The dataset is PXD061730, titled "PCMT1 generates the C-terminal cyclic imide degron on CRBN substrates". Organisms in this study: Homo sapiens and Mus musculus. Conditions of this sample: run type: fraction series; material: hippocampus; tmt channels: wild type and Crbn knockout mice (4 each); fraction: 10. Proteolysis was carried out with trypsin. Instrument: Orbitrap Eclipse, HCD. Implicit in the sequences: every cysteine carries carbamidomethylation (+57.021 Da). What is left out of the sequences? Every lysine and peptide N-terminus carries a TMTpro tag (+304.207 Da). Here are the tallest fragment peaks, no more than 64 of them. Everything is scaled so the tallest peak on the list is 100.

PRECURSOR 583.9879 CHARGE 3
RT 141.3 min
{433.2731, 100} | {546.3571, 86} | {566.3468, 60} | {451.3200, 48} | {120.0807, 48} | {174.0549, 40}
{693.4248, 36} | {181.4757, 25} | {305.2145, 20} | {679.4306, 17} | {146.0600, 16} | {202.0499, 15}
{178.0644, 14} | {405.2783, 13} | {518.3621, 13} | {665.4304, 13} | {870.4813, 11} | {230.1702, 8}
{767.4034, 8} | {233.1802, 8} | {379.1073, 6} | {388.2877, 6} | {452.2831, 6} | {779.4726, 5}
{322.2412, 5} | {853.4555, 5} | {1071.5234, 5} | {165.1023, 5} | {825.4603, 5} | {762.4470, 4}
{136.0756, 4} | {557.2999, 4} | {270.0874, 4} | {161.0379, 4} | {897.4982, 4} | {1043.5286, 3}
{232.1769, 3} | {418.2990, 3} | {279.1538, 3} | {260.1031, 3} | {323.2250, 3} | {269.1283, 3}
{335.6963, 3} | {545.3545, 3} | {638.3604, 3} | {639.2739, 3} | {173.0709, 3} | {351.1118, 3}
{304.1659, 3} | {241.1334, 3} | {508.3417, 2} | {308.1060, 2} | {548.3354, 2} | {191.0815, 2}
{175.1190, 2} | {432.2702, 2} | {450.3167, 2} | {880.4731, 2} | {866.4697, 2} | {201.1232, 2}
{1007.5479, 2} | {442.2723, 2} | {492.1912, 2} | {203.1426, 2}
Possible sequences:
1) QLFCW[Dioxidation]IDK, possible, 45%
2) QLFCW[Dioxidation]LDK, possible, 45%
The sequence fits with Ile and with Leu.
Peak assignments (top candidate): 451.3200 (y1), 566.3468 (y2), 679.4306 (y3), 897.4982 (y4), 433.2731 (b1), 546.3571 (b2), 693.4248 (b3), 853.4555 (b4), 1071.5234 (b5), 548.3354 (y2-H2O), 880.4731 (y4-NH3), 405.2783 (a1), 518.3621 (a2), 665.4304 (a3), 825.4603 (a4), 1043.5286 (a5), 308.1060 (int FC), 351.1118 (int CW[Dioxidation]-CO), 379.1073 (int CW[Dioxidation]), 492.1912 (int CW[Dioxidation]I), 120.0807 (F immonium), 305.2145 (intact tag)